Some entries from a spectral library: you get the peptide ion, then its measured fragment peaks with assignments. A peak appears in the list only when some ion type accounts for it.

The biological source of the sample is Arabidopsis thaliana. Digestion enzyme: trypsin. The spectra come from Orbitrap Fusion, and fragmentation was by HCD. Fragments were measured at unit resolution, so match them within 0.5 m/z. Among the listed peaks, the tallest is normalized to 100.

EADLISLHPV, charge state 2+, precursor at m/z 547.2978
201.08 37 b2+
215.16 52 y2+
298.11 50 b3-H2O+
316.23 48 b3+
334.22 14 y3-H2O+
352.29 36 y3+
353.21 9 y3+ iso1
411.26 31 b4-H2O+
429.23 19 b4+
465.32 14 y4+
514.38 7 a5+
524.37 9 b5-H2O+
552.42 100 y5+
553.42 40 y5+ iso1
665.49 71 y6+
778.60 11 y7+
893.59 23 y8+
894.73 14 y8+ iso1
ID confidence: 0.99

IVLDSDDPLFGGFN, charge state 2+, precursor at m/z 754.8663
213.17 100 b2+
262.12 93 y2-H2O+
280.15 70 y2+
320.18 46 y3-NH3+
337.24 33 y3+
394.21 55 y4+
524.30 36 y5-NH3+
528.23 59 b5+
541.35 53 y5+
751.50 58 y7+
758.46 56 b7+
855.48 48 b8+
968.59 43 b9+
ID confidence: 0.99